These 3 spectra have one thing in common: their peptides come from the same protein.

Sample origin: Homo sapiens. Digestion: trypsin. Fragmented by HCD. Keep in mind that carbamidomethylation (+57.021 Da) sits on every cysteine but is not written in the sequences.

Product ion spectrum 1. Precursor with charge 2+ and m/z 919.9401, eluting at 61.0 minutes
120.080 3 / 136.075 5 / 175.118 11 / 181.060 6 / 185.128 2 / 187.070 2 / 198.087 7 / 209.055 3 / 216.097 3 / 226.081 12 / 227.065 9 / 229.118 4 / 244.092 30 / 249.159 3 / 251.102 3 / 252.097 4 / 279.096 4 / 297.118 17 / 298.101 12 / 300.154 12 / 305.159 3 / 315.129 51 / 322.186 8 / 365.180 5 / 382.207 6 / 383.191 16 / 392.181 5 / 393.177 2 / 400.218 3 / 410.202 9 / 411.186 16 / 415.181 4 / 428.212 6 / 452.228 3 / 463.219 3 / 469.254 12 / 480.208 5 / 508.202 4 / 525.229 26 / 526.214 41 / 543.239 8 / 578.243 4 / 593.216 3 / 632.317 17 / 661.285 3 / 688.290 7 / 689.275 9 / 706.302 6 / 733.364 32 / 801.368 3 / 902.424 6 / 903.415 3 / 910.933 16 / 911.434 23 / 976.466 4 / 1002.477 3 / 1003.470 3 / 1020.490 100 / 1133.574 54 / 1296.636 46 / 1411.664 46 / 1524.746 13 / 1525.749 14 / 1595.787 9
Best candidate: QDALDYITWTYFFR
Confidence: 0.99
Assignments: y1 175.118; y2 322.186; y3 469.254; y4 632.317; y5 733.364; y7 1020.490; y8 1133.574; y9 1296.636; y10 1411.664; y11 1524.746; y12 1595.787; b2 244.092; b3 315.129; b4 428.212; b5 543.239; b6 706.302; y2-17 305.159; y3-17 452.228; y7-18 1002.477; y7-17 1003.470; b2-18 226.081; b2-17 227.065; b3-18 297.118; b3-17 298.101; b4-18 410.202; b4-17 411.186; b5-18 525.229; b5-17 526.214; b6-18 688.290; b6-17 689.275; b7-18 801.368; b8-18 902.424; b8-17 903.415; a2 216.097; a4 400.218; prec-18^2 910.933; int. AL 185.128; int. DA 187.070; int. LD 229.118; int. DY-28 251.102; int. DY 279.096; int. DAL 300.154; int. LDY 392.181; int. DALD 415.181; int. ALDY 463.219; imm(F) 120.080; imm(Y) 136.075; prec-18^2 13C 911.434; y11 13C 1525.749

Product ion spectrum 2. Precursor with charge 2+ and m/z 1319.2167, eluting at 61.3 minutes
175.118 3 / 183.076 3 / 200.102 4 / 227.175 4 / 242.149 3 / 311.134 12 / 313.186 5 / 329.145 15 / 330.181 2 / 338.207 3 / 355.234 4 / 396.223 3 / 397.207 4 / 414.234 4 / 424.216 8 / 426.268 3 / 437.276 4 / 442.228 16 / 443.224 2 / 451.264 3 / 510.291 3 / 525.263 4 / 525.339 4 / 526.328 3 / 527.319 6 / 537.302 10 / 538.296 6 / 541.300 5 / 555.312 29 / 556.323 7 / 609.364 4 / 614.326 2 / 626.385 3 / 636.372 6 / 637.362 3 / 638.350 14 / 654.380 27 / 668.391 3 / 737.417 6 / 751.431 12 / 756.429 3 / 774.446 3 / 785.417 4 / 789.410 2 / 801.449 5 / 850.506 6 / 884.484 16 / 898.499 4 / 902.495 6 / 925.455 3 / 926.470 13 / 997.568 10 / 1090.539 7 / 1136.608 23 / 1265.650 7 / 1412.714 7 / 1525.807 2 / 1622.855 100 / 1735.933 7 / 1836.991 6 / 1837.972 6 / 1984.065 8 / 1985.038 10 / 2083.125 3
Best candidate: EAQLLVFTIPIFEPLPSQYYIR
Confidence: 0.99
Assignments: y1 175.118; y3 451.264; y4 614.326; y7 926.470; y9 1136.608; y10 1265.650; y11 1412.714; y12 1525.807; y13 1622.855; y14 1735.933; y15 1836.991; y16 1984.065; y17 2083.125; b3 329.145; b4 442.228; b5 555.312; b6 654.380; b7 801.449; b8 902.495; b2-18 183.076; b3-18 311.134; b4-18 424.216; b5-18 537.302; b6-18 636.372; b8-18 884.484; b9-18 997.568; a4 414.234; a5 527.319; a6 626.385; int. AQ 200.102; int. LL 227.175; int. QL 242.149; int. AQL 313.186; int. QLL 355.234; int. AQLL 426.268

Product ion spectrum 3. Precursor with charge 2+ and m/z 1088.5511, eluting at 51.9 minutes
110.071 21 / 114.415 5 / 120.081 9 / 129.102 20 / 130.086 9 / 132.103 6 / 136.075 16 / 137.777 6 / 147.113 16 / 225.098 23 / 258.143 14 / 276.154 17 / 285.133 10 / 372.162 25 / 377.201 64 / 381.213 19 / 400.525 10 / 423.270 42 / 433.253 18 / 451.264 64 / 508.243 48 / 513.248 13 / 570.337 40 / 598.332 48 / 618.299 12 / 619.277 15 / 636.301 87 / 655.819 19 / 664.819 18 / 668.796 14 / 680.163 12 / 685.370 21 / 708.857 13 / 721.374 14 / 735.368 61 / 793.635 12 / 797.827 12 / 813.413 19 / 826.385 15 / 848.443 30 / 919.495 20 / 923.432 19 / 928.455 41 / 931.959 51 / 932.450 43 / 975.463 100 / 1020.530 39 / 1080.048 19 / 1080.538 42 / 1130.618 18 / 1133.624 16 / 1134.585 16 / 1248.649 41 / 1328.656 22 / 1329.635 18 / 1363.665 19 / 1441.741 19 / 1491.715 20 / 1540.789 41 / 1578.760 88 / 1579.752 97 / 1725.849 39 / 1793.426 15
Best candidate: IISHFSQDDLTALVQMTEK
Confidence: 0.99
Assignments: y1 147.113; y2 276.154; y3 377.201; y4 508.243; y5 636.301; y6 735.368; y7 848.443; y8 919.495; y9 1020.530; y10 1133.624; y11 1248.649; y12 1363.665; y13 1491.715; y14 1578.760; y15 1725.849; y16^2 931.959; y17^2 975.463; b4 451.264; b5 598.332; b6 685.370; b7 813.413; b8 928.455; b12 1328.656; b12^2 664.819; b13 1441.741; b13^2 721.374; b14 1540.789; y1-18 129.102; y1-17 130.086; y2-18 258.143; y5-18 618.299; y5-17 619.277; y16-17^2 923.432; b4-18 433.253; b9-18^2 513.248; b12-18^2 655.819; a4 423.270; a5 570.337; prec-17^2 1080.048; int. SH 225.098; int. HF 285.133; int. SHF 372.162; imm(H) 110.071; imm(F) 120.081; y14 13C 1579.752

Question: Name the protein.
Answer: Activating signal cointegrator 1 complex subunit 3 (ASCC3, Q8N3C0).